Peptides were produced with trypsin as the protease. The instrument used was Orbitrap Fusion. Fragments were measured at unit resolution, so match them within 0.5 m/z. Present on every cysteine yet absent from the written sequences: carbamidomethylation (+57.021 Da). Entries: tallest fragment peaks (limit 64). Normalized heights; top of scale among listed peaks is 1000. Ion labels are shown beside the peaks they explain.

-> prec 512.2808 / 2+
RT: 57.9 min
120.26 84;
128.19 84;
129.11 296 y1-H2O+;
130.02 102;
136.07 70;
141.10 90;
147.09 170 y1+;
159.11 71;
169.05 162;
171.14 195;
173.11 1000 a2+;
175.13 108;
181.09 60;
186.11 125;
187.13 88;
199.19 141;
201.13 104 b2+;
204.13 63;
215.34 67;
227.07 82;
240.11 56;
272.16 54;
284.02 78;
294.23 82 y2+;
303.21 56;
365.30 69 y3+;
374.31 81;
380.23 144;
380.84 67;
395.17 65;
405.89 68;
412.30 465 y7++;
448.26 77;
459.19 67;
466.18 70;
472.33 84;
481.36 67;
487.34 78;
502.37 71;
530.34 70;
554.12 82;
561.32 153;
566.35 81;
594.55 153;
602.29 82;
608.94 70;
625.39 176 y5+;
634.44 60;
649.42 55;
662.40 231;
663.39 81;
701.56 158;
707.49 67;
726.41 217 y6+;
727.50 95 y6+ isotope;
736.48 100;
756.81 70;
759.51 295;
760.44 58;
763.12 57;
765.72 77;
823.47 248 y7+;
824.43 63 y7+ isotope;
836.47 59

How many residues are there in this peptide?
9 residues.

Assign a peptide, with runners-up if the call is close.
SIPTLM[+15.9949]AFK (almost certain, 99%)

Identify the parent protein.
Thioredoxin (trx, A0QX15), residues 71 to 79.